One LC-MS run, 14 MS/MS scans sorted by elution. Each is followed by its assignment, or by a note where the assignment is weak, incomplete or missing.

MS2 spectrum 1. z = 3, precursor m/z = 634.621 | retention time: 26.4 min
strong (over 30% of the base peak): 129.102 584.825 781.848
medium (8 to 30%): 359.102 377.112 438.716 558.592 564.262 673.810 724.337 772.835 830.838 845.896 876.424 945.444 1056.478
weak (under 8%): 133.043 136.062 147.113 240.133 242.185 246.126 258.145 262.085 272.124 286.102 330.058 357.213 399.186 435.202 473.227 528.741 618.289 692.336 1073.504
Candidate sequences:
* IKDTC[+57.0215]IQS[+79.9663]PSKEC[+57.0215]QK (confidence 0.99)
Matched intensity: 66%; Bonds covered: 7 of 14
Explained peaks:
147.113: y(1)
435.202: y(3)
692.336: y(5)
876.424: y(7)
438.716: y(7)(2+)
830.838: y(13)(2+)
242.185: b(2)
357.213: b(3)
618.289: b(5)
129.102: y(1)-18
258.145: y(2)-17
945.444: y(8)-98
473.227: y(8)-98(2+)
1073.504: y(9)-98
673.810: y(11)-98(2+)
724.337: y(12)-98(2+)
781.848: y(13)-98(2+)
845.896: y(14)-98(2+)
262.085: int. TC[+57.0215]
359.102: int. DTC[+57.0215]-18
377.112: int. DTC[+57.0215]
133.043: imm C(cam)

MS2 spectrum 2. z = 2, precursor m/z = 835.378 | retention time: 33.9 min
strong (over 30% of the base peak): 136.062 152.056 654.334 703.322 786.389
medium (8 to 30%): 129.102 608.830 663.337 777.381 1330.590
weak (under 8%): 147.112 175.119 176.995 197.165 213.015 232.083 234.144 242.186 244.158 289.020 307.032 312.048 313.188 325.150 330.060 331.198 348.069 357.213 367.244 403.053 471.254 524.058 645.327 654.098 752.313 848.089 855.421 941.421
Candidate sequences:
* KIDAGTMAEPSAS[+79.9663]PSK (confidence 0.75)
* KIDAGTMAEPS[+79.9663]ASPSK (confidence 0.10)
Explained peaks (best match):
147.112: y(1)
234.144: y(2)
331.198: y(3)
242.186: b(2)
357.213: b(3)
129.102: y(1)-18
313.188: y(3)-18
471.254: y(5)-98
855.421: y(9)-98
1330.590: y(14)-98
786.389: precursor-98(2+)

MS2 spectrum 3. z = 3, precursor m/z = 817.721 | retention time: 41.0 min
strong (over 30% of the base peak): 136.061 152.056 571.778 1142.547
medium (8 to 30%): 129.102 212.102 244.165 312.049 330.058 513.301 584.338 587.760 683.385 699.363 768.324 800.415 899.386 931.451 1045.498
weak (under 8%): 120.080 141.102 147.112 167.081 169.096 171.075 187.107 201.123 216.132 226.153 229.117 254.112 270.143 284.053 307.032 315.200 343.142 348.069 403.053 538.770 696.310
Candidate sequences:
* VSKS[+79.9663]PSPASTSTVPNMTDAPTAPK (confidence 0.35)
* VSKSPS[+79.9663]PASTSTVPNMTDAPTAPK (confidence 0.25)
* VSKSPSPASTS[+79.9663]TVPNMTDAPTAPK (confidence 0.10)
* VSKSPSPASTST[+79.9663]VPNMTDAPTAPK (confidence 0.05)
* something unlisted (confidence 0.25)
Explained peaks (best match):
147.112: y(1)
244.165: y(2)
513.301: y(5)
584.338: y(6)
699.363: y(7)
800.415: y(8)
931.451: y(9)
1045.498: y(10)
1142.547: y(11)
571.778: y(11)(2+)
187.107: b(2)
315.200: b(3)
129.102: y(1)-18
226.153: y(2)-18
169.096: b(2)-18
201.123: int. TV
212.102: int. PN
216.132: int. SK
270.143: int. APT
343.142: int. PNM

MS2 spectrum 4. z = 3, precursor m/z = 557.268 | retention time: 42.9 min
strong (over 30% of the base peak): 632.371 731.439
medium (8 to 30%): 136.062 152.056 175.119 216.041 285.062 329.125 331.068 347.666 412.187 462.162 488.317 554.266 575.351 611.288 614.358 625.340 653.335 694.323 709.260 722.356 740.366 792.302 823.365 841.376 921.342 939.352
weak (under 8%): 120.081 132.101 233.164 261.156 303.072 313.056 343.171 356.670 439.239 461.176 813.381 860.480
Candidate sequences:
* RVNS[+79.9663]GDTEVGSSLLR (confidence 0.99)
Matched intensity: 52%; Bonds covered: 7 of 14
Explained peaks:
175.119: y(1)
488.317: y(4)
575.351: y(5)
632.371: y(6)
731.439: y(7)
860.480: y(8)
709.260: b(6)
939.352: b(8)
614.358: y(6)-18
120.081: b(2)-17(2+)
439.239: b(4)-98
611.288: b(6)-98
792.302: b(7)-18
356.670: b(7)-98(2+)
841.376: b(8)-98
921.342: b(8)-18
461.176: b(8)-18(2+)

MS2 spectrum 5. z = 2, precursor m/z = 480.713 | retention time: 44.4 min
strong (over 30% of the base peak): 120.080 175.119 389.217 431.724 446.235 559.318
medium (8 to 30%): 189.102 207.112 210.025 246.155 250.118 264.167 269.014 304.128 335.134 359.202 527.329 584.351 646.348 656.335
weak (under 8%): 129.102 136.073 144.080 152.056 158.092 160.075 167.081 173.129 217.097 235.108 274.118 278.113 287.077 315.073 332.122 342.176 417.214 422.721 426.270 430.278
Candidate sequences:
* S[+79.9663]FSISPSR (confidence 0.99)
Matched intensity: 55%; Bonds covered: 5 of 7
Explained peaks:
175.119: y(1)
359.202: y(3)
446.235: y(4)
559.318: y(5)
646.348: y(6)
315.073: b(2)
158.092: y(1)-17
342.176: y(3)-17
217.097: b(2)-98
304.128: b(3)-98
417.214: b(4)-98
287.077: a(2)
431.724: precursor-98(2+)
207.112: int. FS-28
235.108: int. FS
120.080: imm F

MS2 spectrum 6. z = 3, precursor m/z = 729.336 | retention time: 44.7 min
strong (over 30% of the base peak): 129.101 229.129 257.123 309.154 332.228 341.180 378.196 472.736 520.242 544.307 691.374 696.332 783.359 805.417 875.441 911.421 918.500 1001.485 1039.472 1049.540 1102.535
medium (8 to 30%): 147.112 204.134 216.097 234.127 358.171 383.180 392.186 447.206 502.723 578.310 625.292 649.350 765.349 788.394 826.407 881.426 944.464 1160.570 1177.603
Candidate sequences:
* T[+79.9663]PQQTSASQQMLNFPDKGK (confidence 0.95)
Matched intensity: 67%; Bonds covered: 10 of 18
Explained peaks:
147.112: y(1)
204.134: y(2)
332.228: y(3)
544.307: y(5)
691.374: y(6)
805.417: y(7)
918.500: y(8)
1049.540: y(9)
1177.603: y(10)
826.407: y(15)(2+)
129.101: y(1)-18
788.394: y(7)-17
1160.570: y(10)-17
881.426: y(16)-18(2+)
309.154: b(3)-98
625.292: b(6)-98
696.332: b(7)-98
783.359: b(8)-98
911.421: b(9)-98
1039.472: b(10)-98
216.097: int. SQ
229.129: int. QQ-28
257.123: int. QQ
341.180: int. PDK
358.171: int. QQT

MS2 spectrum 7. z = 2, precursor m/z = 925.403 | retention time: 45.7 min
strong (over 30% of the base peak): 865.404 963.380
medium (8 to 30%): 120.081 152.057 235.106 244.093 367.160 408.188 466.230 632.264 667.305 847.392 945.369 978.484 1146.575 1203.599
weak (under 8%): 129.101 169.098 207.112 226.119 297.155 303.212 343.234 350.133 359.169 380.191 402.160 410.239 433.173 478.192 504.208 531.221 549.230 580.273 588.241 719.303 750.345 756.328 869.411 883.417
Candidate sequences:
* FSDQAGPAIPTSNS[+79.9663]YSK (confidence 0.50)
* FSDQAGPAIPTSNSYS[+79.9663]K (confidence 0.50)
Explained peaks (best match):
963.380: y(8)
235.106: b(2)
350.133: b(3)
478.192: b(4)
549.230: b(5)
129.101: y(1)-18
466.230: y(4)-98
580.273: y(5)-98
667.305: y(6)-98
865.404: y(8)-98
945.369: y(8)-18
978.484: y(9)-98
1146.575: y(11)-98
1203.599: y(12)-98
531.221: b(5)-18
588.241: b(6)-18
756.328: b(8)-18
869.411: b(9)-18
207.112: a(2)
169.098: int. PA
226.119: int. AGP
244.093: int. DQ
297.155: int. AGPA
402.160: int. SDQA
120.081: imm F

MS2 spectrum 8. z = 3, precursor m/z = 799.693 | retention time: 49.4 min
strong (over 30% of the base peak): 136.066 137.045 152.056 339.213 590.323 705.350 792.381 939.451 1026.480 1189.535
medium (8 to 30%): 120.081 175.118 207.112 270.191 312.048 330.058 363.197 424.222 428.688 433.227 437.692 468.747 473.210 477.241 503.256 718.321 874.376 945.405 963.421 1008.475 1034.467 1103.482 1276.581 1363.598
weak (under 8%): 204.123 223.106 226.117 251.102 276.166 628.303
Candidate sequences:
* RLS[+79.9663]PPSSSAASSYSFSDLNSTR (confidence 0.95)
Matched intensity: 69%; Bonds covered: 15 of 21
Explained peaks:
175.118: y(1)
276.166: y(2)
363.197: y(3)
477.241: y(4)
590.323: y(5)
705.350: y(6)
792.381: y(7)
939.451: y(8)
1026.480: y(9)
1189.535: y(10)
1276.581: y(11)
1363.598: y(12)
270.191: b(2)
718.321: b(6)
963.421: b(9)
1034.467: b(10)
1008.475: y(9)-18
339.213: b(3)-98
874.376: b(8)-18
437.692: b(8)-18(2+)
945.405: b(9)-18
433.227: b(9)-98(2+)
473.210: b(9)-18(2+)
468.747: b(10)-98(2+)
1103.482: b(11)-18
223.106: int. SY-28
251.102: int. SY
120.081: imm F

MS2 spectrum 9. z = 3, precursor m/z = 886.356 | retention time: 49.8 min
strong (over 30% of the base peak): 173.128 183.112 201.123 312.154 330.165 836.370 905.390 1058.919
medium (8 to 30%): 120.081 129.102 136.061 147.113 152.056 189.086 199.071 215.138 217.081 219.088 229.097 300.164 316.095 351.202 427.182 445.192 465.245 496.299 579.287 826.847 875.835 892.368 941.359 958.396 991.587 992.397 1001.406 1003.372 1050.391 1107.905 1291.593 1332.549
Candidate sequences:
* ISELDSMMSESDNSKS[+79.9663]PC[+57.0215]NNGFK (confidence 0.99)
Matched intensity: 81%; Bonds covered: 13 of 22
Explained peaks:
147.113: y(1)
351.202: y(3)
465.245: y(4)
579.287: y(5)
836.370: y(7)
1003.372: y(8)
1332.549: y(11)
875.835: y(15)(2+)
941.359: y(16)(2+)
1050.391: y(18)(2+)
1107.905: y(19)(2+)
201.123: b(2)
330.165: b(3)
129.102: y(1)-18
905.390: y(8)-98
826.847: y(15)-98(2+)
892.368: y(16)-98(2+)
1001.406: y(18)-98(2+)
1058.919: y(19)-98(2+)
183.112: b(2)-18
312.154: b(3)-18
173.128: a(2)
189.086: int. SE-28
199.071: int. SE-18
217.081: int. SE
445.192: int. SELD
120.081: imm F

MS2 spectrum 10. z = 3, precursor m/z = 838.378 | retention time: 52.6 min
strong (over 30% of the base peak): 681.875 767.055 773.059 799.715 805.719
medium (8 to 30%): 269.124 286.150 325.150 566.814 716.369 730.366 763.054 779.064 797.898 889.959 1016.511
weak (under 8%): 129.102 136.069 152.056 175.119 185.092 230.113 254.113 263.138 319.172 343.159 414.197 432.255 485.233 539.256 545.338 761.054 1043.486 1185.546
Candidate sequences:
* ERPSS[+79.9663]AIYPSDSFRQS[+79.9663]LLGSR (confidence 0.35)
* ERPSS[+79.9663]AIYPSDS[+79.9663]FRQSLLGSR (confidence 0.30)
* ERPS[+79.9663]SAIYPSDSFRQS[+79.9663]LLGSR (confidence 0.10)
* ERPS[+79.9663]SAIYPSDS[+79.9663]FRQSLLGSR (confidence 0.10)
Explained peaks (best match):
175.119: y(1)
319.172: y(3)
432.255: y(4)
545.338: y(5)
286.150: b(2)
566.814: y(10)-98(2+)
716.369: y(13)-98(2+)
797.898: y(14)-98(2+)
889.959: y(16)-98(2+)
269.124: b(2)-17
539.256: b(5)-98
1185.546: b(11)-98
805.719: precursor-98(3+)

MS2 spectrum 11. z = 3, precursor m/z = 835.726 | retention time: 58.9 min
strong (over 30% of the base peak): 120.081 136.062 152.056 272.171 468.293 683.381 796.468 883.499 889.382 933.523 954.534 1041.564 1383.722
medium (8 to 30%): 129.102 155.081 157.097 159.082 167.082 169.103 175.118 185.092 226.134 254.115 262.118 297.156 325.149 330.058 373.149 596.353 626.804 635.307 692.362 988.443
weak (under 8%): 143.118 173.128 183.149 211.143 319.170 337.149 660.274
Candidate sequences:
* SSFS[+79.9663]FSAGTAVPSSASASLSQPVPR (confidence 0.30)
* SS[+79.9663]FSFSAGTAVPSSASASLSQPVPR (confidence 0.20)
* S[+79.9663]SFSFSAGTAVPSSASASLSQPVPR (confidence 0.20)
* SSFSFS[+79.9663]AGTAVPSSASASLSQPVPR (confidence 0.15)
* something unlisted (confidence 0.15)
Explained peaks (best match):
175.118: y(1)
272.171: y(2)
468.293: y(4)
596.353: y(5)
683.381: y(6)
796.468: y(7)
883.499: y(8)
954.534: y(9)
1041.564: y(10)
1383.722: y(14)
692.362: y(14)(2+)
226.134: y(4)-17(2+)
157.097: int. PS-28
167.082: int. PS-18
185.092: int. PS
120.081: imm F

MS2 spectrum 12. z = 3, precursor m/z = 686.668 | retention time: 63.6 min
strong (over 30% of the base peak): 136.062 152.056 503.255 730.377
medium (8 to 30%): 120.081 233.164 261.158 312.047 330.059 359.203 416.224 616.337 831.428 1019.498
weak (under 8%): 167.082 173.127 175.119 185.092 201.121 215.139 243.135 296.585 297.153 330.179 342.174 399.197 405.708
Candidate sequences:
* LFS[+79.9663]LSNPSLSTTNLSGPSR (confidence 0.35)
* LFSLS[+79.9663]NPSLSTTNLSGPSR (confidence 0.35)
* LFSLSNPS[+79.9663]LSTTNLSGPSR (confidence 0.25)
Explained peaks (best match):
175.119: y(1)
359.203: y(3)
416.224: y(4)
503.255: y(5)
616.337: y(6)
730.377: y(7)
831.428: y(8)
1019.498: y(10)
261.158: b(2)
342.174: y(3)-17
399.197: y(4)-17
330.179: b(3)-98
233.164: a(2)
167.082: int. PS-18
173.127: int. LS-28
185.092: int. PS
201.121: int. LS
120.081: imm F

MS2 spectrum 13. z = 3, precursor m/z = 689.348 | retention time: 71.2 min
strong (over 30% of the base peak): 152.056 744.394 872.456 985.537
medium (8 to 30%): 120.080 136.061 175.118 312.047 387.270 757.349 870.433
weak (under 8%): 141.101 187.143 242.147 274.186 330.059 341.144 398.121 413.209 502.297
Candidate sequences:
* LSFS[+79.9663]PENILIQNQDIVR (confidence 0.80)
* LS[+79.9663]FSPENILIQNQDIVR (confidence 0.20)
Explained peaks (best match):
175.118: y(1)
274.186: y(2)
387.270: y(3)
502.297: y(4)
744.394: y(6)
872.456: y(7)
985.537: y(8)
757.349: b(7)-98
870.433: b(8)-98
341.144: int. PEN
120.080: imm F

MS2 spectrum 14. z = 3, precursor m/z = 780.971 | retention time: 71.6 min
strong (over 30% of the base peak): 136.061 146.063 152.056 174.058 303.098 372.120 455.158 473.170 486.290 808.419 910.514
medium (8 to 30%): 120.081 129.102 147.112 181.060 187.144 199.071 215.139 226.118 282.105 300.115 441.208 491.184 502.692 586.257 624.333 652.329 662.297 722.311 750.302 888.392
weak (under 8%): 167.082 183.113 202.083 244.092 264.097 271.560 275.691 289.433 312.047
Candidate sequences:
* [+42.0106]-MESTLSASNMQDPSS[+79.9663]S[+79.9663]PLEK (confidence 0.50)
* [+42.0106]-MESTLSASNMQDPS[+79.9663]SS[+79.9663]PLEK (confidence 0.30)
* [+42.0106]-MESTLSASNMQDPS[+79.9663]S[+79.9663]SPLEK (confidence 0.05)
Explained peaks (best match):
147.112: y(1)
486.290: y(4)
502.692: y(8)(2+)
174.058: b(1)
303.098: b(2)
491.184: b(4)
129.102: y(1)-18
722.311: y(6)-98
372.120: b(3)-18
473.170: b(4)-18
586.257: b(5)-18
146.063: a(1)

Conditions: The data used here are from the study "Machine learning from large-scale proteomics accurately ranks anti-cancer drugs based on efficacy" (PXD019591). Sample from Homo sapiens. Recorded for this sample: material: cancer cell line. Protein digestion was performed with trypsin. Source instrument: Q Exactive Plus.